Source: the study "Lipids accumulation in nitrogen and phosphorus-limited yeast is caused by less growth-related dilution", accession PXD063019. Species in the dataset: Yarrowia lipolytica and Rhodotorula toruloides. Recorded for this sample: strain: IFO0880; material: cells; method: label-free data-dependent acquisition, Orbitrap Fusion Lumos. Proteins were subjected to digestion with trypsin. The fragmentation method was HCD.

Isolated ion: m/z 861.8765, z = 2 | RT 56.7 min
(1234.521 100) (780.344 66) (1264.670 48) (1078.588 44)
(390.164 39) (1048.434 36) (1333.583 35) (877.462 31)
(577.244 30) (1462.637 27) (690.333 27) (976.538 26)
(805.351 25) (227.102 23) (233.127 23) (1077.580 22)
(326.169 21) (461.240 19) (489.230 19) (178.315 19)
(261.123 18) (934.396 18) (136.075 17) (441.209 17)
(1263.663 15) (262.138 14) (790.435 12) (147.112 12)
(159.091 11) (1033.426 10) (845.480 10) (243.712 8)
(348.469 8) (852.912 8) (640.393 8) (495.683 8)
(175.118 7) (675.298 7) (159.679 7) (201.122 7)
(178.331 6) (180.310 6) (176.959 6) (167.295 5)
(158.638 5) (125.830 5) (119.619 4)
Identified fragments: 136.075 immonium Y, 147.112 y1, 159.091 immonium W, 227.102 int(PE), 233.127 a2, 261.123 b2, 262.138 y2, 326.169 int(PEV), 390.164 b3, 461.240 a4, 489.230 b4, 577.244 y5, 690.333 y6, 780.344 y13^2, 805.351 y7, 934.396 y8, 1033.426 b8, 1048.434 y9, 1234.521 y10, 1333.583 y11, 1462.637 y12
Matches: {"YPEVWNEDIGEEDK": "99%"}
PTMs: none | Chemical formula: C76H107N17O29 | Precursor error: -2.1 ppm | Order taken from the database: G10-E12